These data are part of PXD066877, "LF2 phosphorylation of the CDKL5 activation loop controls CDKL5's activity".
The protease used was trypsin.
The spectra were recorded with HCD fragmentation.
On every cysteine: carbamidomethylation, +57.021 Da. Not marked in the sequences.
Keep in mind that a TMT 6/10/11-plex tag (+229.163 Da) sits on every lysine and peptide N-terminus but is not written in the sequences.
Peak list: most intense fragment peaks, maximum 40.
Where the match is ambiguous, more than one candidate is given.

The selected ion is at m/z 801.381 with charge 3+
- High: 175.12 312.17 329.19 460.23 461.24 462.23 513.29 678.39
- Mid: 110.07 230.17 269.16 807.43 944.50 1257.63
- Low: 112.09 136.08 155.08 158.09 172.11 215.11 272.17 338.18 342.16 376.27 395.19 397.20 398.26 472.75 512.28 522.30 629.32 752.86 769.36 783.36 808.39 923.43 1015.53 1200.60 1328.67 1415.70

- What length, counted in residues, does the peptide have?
  Residues: 22.

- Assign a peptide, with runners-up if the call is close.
  PADPM(ox)DDSAGGGAAHEGVALYR
Estimated confidence: fairly confident
Close rivals: PADP(ox)MDDSAGGGAAHEGVALYR (doubtful)
Positional isomers that this scan does not fully resolve.

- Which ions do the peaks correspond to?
  175.12 y1 | 338.18 y2 | 522.30 y4 | 678.39 y6 | 807.43 y7 | 944.50 y8 | 472.75 y8^2 | 1015.53 y9 | 1200.60 y12 | 1257.63 y13 | 629.32 y13^2 | 1328.67 y14 | 1415.70 y15 | 398.26 b2 | 513.29 b3 | 158.09 y1-NH3 | 923.43 b7-CH4SO | 110.07 immonium H | 112.09 immonium R-NH3 | 136.08 immonium Y | 230.17 intact tag

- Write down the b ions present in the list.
  b2 and b3.

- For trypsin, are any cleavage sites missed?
  No missed sites.

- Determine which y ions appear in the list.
  y1, y2, y4, y6, y7, y8, y9, y12, y13, y14 and y15.